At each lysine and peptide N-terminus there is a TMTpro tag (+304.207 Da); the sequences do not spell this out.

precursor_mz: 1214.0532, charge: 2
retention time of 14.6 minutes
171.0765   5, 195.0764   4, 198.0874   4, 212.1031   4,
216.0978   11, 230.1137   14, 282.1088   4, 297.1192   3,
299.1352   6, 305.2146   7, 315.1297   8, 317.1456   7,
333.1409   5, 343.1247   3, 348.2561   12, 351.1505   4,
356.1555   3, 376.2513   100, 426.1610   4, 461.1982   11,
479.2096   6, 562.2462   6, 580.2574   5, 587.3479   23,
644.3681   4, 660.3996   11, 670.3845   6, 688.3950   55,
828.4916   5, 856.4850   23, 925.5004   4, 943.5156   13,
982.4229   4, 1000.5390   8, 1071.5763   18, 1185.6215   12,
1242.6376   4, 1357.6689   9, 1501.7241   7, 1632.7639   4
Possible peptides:
* APNTPASGANGDGSMSQTQSGST (confident)
Mods: only the fixed ones
Molecular formula: C89[13C]7H156N28[15N]2O41S
Intensity explained: 90%
Backbone bonds with an ion: 15 of 22
Protein match: Protease 1 (P15636)
Location: 287-309
Taxon: Achromobacter lyticus
Precursor neutral mass: 2426.092 Da
Order not fixed by the main ion series: P2-N3, P5-A6, G13-S14, S16-Q17, S20-T23
Annotation:
NT-H2O internal: 198.0874
PN internal: 212.1031
NT internal: 216.0978
QT internal: 230.1137
SQT-H2O internal: 299.1352
whole tag: 305.2146
SQT internal: 317.1456
y4-H2O: 333.1409
a1: 348.2561
y4: 351.1505
b1: 376.2513
y5-H2O: 461.1982
y5: 479.2096
y6-H2O: 562.2462
y6: 580.2574
b3: 587.3479
a4: 660.3996
b4-H2O: 670.3845
b4: 688.3950
a6: 828.4916
b6: 856.4850
b7-H2O: 925.5004
b7: 943.5156
b8: 1000.5390
b9: 1071.5763
b10: 1185.6215
b11: 1242.6376
b12: 1357.6689
b14: 1501.7241
b15: 1632.7639

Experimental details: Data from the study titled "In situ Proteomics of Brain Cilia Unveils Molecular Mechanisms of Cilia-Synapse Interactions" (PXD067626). organism=Mus musculus. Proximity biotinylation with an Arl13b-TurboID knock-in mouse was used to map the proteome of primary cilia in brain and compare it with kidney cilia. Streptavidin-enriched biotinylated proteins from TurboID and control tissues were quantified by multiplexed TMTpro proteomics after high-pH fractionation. Experimental condition: extract: streptavidin-enriched biotinylated proteins; fraction: fraction 2. Digest: trypsin. Note that fragmentation was by HCD.